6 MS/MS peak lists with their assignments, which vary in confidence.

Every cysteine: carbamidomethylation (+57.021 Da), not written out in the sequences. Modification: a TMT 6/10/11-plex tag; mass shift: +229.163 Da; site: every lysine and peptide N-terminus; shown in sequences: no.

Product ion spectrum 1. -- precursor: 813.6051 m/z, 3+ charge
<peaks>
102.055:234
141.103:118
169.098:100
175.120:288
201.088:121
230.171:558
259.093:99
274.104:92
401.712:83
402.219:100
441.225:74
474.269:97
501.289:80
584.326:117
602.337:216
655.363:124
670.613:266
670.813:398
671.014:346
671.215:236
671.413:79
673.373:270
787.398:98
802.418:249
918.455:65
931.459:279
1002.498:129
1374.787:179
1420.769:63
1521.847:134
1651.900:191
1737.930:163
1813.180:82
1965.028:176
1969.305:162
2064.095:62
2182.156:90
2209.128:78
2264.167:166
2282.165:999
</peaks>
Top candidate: none found

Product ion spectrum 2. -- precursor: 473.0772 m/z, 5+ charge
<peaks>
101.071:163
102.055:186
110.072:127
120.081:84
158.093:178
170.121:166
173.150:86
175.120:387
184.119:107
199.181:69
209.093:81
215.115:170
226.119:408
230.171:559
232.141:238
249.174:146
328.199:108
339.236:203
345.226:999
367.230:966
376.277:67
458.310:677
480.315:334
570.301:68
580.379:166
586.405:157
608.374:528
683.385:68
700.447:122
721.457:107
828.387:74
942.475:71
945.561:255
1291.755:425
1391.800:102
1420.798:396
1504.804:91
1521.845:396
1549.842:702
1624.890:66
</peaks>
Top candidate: unassigned

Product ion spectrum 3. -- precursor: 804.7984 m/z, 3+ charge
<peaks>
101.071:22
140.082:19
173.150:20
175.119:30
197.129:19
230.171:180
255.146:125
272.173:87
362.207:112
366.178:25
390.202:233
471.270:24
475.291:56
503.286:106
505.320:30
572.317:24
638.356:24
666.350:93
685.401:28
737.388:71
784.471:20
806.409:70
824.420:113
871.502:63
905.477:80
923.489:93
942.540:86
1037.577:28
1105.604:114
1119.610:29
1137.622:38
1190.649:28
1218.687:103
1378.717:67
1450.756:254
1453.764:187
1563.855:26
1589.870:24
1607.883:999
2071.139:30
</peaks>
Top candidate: DQVLVSCDTGYKVLK - 45%
Peak annotations: imm Q (101.071), whole tag (230.171), b3+ (572.317), b4+ (685.401), b5+ (784.471), b6+ (871.502)

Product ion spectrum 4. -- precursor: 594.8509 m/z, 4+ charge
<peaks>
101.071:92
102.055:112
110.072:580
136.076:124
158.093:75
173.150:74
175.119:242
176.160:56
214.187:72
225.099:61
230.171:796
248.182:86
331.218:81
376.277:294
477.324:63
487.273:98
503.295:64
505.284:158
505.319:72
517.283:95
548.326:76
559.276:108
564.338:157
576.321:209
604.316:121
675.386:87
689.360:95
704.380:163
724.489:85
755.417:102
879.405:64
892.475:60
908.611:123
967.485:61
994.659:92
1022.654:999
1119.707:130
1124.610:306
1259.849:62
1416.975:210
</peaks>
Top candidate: ATDSVLQGSEGNKVKR - 60%
Peak annotations: imm Q (101.071), imm E (102.055), y1-NH3+ (158.093), y1+ (175.119), whole tag (230.171), b3+ (517.283), a4+ (576.321), b4+ (604.316)

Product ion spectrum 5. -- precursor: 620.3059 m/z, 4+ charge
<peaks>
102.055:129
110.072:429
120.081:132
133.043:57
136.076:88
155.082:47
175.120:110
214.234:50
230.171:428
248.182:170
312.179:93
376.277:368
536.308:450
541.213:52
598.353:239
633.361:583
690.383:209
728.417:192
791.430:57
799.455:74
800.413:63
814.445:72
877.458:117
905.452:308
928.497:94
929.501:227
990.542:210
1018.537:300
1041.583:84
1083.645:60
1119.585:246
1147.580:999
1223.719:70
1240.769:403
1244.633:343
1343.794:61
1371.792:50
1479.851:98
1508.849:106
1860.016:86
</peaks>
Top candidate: no reliable match

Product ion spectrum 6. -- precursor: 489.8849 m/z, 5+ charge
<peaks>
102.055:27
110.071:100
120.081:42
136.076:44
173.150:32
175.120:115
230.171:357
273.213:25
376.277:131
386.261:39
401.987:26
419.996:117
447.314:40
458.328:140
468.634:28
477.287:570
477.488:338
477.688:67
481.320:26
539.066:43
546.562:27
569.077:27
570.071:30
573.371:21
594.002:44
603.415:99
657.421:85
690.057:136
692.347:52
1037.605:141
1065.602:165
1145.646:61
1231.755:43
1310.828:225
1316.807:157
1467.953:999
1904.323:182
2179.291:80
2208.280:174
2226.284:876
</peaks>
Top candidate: none found

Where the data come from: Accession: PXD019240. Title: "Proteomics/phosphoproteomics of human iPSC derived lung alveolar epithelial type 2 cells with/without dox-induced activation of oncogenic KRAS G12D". Organism of origin: Homo sapiens. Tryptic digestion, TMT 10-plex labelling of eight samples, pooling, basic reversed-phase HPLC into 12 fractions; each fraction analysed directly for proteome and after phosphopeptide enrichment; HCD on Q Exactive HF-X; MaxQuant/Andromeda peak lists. Protease for the digest: trypsin. Run on Q Exactive HF-X. Fragment m/z values are singly charged equivalents where a charge could be assigned, and as recorded otherwise.